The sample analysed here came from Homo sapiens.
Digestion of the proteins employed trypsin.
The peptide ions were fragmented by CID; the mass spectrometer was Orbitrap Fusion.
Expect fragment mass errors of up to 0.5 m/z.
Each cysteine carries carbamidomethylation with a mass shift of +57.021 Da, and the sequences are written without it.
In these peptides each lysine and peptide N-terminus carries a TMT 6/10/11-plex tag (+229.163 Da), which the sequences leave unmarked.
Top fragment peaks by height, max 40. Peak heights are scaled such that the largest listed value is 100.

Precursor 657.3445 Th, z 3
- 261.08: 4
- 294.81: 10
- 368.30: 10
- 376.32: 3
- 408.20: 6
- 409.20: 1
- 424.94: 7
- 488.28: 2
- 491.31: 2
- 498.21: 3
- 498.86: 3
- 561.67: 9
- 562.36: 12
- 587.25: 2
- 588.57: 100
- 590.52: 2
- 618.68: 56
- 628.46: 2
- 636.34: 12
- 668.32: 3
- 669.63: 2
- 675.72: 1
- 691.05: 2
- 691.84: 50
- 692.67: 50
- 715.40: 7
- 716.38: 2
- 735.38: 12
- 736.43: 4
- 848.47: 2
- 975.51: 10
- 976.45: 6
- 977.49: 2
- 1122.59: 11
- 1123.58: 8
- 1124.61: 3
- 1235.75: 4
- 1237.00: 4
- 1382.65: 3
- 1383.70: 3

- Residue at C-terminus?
  K = lysine.

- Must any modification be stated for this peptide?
  Yes. Mods: oxidation on M9.

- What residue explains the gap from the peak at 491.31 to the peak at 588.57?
  The gap comes to 97.26. The residue that fits is proline (P), residue mass 97.05.

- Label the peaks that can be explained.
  {"y1": 376.32, "y2": 491.31, "y3": 588.57, "y3++": 294.81, "y4": 735.38, "y4++": 368.30, "y5": 848.47, "y5++": 424.94, "y6++": 498.21, "b4": 715.40, "b6": 975.51, "b7": 1122.59, "b7++": 561.67, "b8": 1235.75, "b8++": 618.68, "b9": 1382.65, "b9++": 691.84, "b4 isotope": 716.38, "y4 isotope": 736.43, "b6 isotope": 976.45, "b7 isotope": 1123.58, "b9 isotope": 1383.70}

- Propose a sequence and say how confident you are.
  1) CPLDPYFIM(ox)PDK [0.99]